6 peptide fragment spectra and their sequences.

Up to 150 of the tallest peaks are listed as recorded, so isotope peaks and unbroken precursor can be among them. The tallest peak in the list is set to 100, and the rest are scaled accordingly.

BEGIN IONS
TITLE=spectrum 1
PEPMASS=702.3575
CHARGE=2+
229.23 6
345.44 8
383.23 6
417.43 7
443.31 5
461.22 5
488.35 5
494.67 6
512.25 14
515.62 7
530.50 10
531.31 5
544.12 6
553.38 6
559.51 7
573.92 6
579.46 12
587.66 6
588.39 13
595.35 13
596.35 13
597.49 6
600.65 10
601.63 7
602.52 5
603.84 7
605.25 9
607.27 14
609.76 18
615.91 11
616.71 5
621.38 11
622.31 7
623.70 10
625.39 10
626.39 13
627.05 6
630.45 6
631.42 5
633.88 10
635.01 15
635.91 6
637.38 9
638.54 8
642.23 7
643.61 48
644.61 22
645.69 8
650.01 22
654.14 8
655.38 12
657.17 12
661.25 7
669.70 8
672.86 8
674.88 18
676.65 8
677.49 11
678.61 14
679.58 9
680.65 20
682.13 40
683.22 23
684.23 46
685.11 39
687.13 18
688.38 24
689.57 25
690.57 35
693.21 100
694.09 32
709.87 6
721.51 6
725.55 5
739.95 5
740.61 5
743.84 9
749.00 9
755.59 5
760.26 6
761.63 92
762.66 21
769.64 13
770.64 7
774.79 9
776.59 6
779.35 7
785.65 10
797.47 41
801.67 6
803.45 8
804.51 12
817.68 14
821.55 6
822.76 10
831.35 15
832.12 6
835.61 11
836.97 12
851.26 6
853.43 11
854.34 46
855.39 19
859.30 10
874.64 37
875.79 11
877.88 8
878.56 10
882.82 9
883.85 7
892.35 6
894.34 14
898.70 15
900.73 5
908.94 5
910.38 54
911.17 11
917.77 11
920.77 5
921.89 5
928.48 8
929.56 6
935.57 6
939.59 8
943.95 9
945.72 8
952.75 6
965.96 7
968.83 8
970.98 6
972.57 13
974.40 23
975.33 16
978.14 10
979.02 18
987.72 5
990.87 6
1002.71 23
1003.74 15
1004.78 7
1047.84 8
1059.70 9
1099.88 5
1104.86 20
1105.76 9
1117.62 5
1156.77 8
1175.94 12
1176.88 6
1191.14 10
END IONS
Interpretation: DIATEIGPFDPTK 99%
Ion assignments: 693.21: p-H2O²⁺, 761.63: y7, 643.61: b6, 797.47: b8, 874.64: y8, 644.61: b6 M+1, 762.66: y7 M+1, 1104.86: y10, 1175.94: y11, 875.79: y8 M+1, 530.50: b5, 1105.76: y10 M+1, 1059.70: b10, 345.44: y3, 1156.77: b11, 229.23: b2, 1176.88: y11 M+1

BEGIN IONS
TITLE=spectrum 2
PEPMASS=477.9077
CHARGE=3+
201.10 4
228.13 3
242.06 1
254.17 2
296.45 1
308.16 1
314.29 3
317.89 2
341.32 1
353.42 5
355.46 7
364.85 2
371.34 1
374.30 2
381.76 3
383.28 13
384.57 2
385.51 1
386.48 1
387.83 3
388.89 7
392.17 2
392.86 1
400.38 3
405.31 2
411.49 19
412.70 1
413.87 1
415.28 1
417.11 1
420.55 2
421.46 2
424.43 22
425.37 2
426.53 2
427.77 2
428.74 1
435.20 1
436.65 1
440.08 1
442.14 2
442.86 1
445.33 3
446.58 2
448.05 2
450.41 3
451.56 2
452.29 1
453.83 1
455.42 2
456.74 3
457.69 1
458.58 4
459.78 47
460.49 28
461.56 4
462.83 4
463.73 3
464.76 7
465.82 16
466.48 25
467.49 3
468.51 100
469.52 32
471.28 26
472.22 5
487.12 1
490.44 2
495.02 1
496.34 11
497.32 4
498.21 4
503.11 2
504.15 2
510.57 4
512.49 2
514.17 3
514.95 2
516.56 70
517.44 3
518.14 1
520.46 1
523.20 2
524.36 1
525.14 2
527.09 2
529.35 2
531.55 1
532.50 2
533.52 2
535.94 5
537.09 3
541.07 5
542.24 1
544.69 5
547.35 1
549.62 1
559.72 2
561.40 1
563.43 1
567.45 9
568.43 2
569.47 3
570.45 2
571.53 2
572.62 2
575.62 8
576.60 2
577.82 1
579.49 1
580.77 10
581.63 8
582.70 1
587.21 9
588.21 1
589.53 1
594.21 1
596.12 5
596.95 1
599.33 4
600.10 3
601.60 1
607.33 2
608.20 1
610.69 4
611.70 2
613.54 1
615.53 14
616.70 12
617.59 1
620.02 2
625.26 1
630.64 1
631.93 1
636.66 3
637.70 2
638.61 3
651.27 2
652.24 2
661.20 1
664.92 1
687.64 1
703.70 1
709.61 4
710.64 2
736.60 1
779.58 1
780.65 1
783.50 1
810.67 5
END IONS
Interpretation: EAAELAAAAGHQHR 99%
Ion assignments: 516.56: y10²⁺, 459.78: y9²⁺, 424.43: y8²⁺, 411.49: y12³⁺, 383.28: b4-H2O, 580.77: y11²⁺, 201.10: b2, 514.17: b5

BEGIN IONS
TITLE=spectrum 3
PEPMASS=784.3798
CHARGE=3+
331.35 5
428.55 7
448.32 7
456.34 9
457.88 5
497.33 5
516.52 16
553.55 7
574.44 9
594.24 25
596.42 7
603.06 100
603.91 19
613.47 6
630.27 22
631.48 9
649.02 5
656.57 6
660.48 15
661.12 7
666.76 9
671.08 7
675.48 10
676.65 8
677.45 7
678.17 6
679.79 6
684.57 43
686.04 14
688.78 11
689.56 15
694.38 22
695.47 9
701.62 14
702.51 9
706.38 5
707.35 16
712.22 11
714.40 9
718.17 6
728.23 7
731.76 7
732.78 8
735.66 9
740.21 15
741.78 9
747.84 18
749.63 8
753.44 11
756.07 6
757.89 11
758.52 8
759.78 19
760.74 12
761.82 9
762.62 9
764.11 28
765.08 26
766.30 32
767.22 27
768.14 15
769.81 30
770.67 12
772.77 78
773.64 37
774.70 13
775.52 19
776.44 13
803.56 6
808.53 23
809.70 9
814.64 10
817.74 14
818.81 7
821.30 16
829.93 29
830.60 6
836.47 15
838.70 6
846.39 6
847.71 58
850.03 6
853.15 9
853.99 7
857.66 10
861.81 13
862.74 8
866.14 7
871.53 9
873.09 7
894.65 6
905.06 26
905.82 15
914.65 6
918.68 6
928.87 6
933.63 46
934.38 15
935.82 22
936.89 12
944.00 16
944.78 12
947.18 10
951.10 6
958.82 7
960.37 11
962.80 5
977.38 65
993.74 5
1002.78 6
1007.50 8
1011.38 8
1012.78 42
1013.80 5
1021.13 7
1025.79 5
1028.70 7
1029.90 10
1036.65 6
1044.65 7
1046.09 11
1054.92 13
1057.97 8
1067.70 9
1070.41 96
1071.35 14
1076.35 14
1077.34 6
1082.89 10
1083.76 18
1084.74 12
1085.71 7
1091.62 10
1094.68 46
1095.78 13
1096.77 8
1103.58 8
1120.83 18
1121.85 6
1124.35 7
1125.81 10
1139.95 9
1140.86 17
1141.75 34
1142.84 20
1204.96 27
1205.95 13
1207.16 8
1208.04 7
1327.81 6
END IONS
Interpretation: AETYTQNPELFNELANGQSPK 90%
Ion assignments: 603.06: y11²⁺, 772.77: y14²⁺, 769.81: b13²⁺, 808.53: b7, 694.38: b6, 630.27: y6, 1140.86: y20²⁺, 516.52: y5, 944.00: y17²⁺, 1076.35: y19²⁺, 861.81: b15²⁺, 814.64: y8, 947.18: b17²⁺, 695.47: b6 M+1, 574.44: b10²⁺, 809.70: b7 M+1, 1025.79: y18²⁺, 331.35: y3

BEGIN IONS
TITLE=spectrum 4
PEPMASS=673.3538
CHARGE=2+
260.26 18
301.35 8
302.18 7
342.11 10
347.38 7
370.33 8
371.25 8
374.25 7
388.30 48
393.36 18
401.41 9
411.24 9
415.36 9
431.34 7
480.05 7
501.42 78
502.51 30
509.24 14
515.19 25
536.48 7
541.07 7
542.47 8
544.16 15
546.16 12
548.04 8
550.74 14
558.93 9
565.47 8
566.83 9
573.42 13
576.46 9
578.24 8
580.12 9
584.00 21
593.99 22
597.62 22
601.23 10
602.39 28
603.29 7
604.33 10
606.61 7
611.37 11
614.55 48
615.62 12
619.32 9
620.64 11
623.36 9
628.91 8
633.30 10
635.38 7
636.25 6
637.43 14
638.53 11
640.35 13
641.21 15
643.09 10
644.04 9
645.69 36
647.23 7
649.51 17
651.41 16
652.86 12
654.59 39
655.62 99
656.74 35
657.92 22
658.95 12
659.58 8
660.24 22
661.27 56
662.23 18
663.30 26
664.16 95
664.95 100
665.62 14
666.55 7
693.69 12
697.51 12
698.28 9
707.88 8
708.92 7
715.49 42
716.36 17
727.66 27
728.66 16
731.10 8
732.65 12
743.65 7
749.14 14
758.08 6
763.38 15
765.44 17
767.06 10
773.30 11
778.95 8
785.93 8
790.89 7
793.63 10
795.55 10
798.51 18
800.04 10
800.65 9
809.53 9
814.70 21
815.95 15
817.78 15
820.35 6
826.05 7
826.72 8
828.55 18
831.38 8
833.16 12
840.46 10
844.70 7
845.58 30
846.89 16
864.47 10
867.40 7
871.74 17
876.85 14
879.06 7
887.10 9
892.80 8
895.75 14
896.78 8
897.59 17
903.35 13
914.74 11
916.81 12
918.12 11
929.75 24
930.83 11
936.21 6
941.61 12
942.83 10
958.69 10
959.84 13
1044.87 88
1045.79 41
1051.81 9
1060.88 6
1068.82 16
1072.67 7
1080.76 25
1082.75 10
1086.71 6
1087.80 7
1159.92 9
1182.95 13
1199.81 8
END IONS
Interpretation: WDDDSLLLQLK 99%
Ion assignments: 664.16: p-H2O²⁺, 1044.87: y9, 501.42: y4, 614.55: y5, 388.30: y3, 1045.79: y9 M+1, 502.51: y4 M+1, 845.58: b7, 727.66: y6, 929.75: y8, 814.70: y7, 260.26: y2, 728.66: y6 M+1, 615.62: y5 M+1, 930.83: y8 M+1, 601.23: b5-H2O, 958.69: b8, 619.32: b5, 1159.92: y10, 1199.81: b10, 370.33: y3-H2O, 1086.71: b9

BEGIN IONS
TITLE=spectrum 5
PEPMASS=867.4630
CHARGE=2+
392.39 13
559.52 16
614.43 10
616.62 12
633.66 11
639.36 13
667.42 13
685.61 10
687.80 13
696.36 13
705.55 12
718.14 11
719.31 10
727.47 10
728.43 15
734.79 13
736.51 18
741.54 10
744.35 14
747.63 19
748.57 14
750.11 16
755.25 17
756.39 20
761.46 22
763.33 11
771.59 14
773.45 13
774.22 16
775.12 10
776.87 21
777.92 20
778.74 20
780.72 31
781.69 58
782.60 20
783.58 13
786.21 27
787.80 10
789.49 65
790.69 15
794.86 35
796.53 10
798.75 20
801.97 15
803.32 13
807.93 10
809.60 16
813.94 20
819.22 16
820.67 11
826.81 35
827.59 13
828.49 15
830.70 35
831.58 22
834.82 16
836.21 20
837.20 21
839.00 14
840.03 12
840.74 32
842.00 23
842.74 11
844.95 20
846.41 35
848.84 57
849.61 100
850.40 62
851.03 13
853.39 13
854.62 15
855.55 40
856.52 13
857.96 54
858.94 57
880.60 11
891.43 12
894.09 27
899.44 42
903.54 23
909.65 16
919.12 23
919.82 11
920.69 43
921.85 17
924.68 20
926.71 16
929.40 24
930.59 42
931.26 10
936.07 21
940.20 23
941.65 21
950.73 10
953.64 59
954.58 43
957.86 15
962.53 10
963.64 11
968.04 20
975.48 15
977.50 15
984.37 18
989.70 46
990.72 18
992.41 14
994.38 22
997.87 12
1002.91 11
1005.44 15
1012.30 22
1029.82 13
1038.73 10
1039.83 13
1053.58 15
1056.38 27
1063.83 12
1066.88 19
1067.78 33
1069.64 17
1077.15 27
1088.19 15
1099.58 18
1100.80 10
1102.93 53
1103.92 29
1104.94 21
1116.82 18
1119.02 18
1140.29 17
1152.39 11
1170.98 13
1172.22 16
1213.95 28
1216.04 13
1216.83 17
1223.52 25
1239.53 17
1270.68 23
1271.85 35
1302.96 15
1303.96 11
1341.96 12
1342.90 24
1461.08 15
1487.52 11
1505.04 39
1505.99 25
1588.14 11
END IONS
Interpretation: WSGTSLLLEMGELVAK 90%
Ion assignments: 858.94: p-H2O²⁺, 1102.93: y10, 989.70: y9, 840.74: b8-H2O, 1103.92: y10 M+1, 747.63: y7, 990.72: y9 M+1, 559.52: y5, 1461.08: y14, 1302.96: y12, 1216.04: y11, 616.62: y6, 1588.14: b15, 1303.96: y12 M+1, 614.43: b6-H2O

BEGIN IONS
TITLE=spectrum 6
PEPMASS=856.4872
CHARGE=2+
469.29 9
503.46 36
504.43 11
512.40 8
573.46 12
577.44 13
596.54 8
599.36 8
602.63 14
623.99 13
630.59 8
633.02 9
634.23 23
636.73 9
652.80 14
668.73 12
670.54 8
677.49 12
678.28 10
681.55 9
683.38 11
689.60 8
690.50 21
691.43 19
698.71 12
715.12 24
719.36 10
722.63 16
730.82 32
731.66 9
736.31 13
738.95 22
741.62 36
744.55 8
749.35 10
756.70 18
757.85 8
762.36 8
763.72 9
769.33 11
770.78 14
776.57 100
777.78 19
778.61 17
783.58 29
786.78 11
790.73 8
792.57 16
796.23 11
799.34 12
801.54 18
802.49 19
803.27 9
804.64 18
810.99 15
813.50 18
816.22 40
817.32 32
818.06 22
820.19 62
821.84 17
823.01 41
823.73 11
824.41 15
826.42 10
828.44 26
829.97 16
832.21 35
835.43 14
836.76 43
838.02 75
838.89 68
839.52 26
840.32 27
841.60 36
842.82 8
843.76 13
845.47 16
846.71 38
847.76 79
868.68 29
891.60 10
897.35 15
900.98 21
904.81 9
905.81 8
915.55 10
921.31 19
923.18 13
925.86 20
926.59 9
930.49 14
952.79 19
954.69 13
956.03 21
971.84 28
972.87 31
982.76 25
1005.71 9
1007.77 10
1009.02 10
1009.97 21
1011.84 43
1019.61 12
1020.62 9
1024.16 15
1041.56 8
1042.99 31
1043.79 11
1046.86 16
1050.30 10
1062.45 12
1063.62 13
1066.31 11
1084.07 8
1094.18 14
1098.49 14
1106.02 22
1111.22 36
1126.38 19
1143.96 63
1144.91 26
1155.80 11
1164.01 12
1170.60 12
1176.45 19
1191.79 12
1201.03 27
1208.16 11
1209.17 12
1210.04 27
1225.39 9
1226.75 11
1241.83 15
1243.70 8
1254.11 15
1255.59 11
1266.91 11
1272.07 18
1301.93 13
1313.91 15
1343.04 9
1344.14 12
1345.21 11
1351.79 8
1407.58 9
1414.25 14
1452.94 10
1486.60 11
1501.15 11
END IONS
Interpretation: VQAAAQTALQQVGSVIK 98%
Ion assignments: 847.76: p-H2O²⁺, 1143.96: y11, 836.76: b9-H2O, 741.62: b8, 503.46: y5, 730.82: y7, 1042.99: y10, 971.84: y9, 1210.04: b12, 1144.91: y11 M+1, 982.76: b10, 1272.07: y12, 602.63: y6, 1266.91: b13, 504.43: y5 M+1, 1043.79: y10 M+1, 1452.94: b15, 731.66: y7 M+1, 1343.04: y13, 670.54: b7

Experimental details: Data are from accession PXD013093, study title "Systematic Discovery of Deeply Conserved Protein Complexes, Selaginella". Sample origin: Selaginella moellendorffii. The digesting enzyme was trypsin. Instrument of acquisition: Orbitrap Fusion Lumos. Fragments were measured at unit resolution, so match them within 0.5 m/z.